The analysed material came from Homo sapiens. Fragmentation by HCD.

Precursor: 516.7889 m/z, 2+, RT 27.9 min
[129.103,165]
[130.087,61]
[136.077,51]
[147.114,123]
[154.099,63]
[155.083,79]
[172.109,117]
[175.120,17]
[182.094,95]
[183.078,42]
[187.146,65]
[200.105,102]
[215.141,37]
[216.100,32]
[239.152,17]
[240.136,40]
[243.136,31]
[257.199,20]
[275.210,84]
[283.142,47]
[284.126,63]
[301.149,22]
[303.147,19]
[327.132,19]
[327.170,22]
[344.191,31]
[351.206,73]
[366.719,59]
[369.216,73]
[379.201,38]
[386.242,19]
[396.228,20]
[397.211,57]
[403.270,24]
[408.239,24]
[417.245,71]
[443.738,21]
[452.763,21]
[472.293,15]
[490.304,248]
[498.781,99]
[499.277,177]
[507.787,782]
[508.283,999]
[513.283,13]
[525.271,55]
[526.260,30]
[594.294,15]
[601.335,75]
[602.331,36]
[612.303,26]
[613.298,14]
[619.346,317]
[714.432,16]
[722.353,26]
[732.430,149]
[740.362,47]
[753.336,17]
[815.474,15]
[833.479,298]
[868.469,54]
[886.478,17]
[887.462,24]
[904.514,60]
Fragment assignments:
y1	147.114
y2	275.210
y3	403.270
y4	490.304
y5	619.346
y6	732.430
y6++	366.719
y7	833.479
y7++	417.245
y8	904.514
y8++	452.763
b2	200.105
b8	886.478
b8++	443.738
y1-H2O	129.103
y1-NH3	130.087
y2-H2O	257.199
y3-NH3	386.242
y4-H2O	472.293
y5-H2O	601.335
y7-H2O	815.474
y7-H2O++	408.239
b2-H2O	182.094
b2-NH3	183.078
b3-H2O	283.142
b3-NH3	284.126
b4-H2O	396.228
b4-NH3	397.211
b5-H2O	525.271
b5-NH3	526.260
b6-H2O	612.303
b7-H2O	740.362
a2	172.109
parent-H2O++	507.787
parent-NH3++	508.283
int(TL-CO)	187.146
int(TL)	215.141
int(SQ)	216.100
int(LE)	243.136
Assignment: QATLESQKK, near certain, 99%
Modified residues: none | Chemical formula: C43H77N13O16 | Theoretical neutral mass: 1031.5611 Da | Error: +2.1 ppm | Matched intensity: 81% | Bonds covered: 8 of 8 | From protein: Tumor necrosis factor alpha-induced protein 3 (TNFAIP3, P21580) | Residues: 74-82 | Measured neutral mass: 1031.563 Da | Order not fixed by the main ion series: none